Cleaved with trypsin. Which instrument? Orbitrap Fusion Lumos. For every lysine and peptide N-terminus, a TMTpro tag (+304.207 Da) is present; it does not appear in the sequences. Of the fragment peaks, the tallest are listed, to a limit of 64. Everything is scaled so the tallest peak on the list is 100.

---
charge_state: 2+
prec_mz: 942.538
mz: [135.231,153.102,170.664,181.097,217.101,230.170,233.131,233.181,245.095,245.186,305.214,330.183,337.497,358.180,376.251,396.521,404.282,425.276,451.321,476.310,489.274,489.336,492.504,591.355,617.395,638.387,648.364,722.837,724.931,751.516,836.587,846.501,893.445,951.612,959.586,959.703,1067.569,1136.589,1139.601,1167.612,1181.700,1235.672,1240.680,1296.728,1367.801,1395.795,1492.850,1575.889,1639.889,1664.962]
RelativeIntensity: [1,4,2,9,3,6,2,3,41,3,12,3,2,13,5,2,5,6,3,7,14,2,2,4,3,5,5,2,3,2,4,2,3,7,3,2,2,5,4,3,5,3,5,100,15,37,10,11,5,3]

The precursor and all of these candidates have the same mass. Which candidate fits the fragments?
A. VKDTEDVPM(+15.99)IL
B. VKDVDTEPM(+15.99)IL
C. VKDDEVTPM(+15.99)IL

The answer is A. The counts of b and y ions that match are 11 for A, 8 for B and 8 for C.

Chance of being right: 95%
Marked peaks: 217.10 -> internal-PM(+15.99)-CO, 245.10 -> internal-PM(+15.99), 245.19 -> y2, 305.21 -> intact tag, 358.18 -> internal-PM(+15.99)I, 404.28 -> b1, 425.28 -> y4-CH4SO, 489.27 -> y4, 591.36 -> b5++, 836.59 -> b2, 951.61 -> b3, 1181.70 -> b5, 1296.73 -> b6, 1367.80 -> a7, 1395.80 -> b7, 1492.85 -> b8, 1575.89 -> b9-CH4SO, 1639.89 -> b9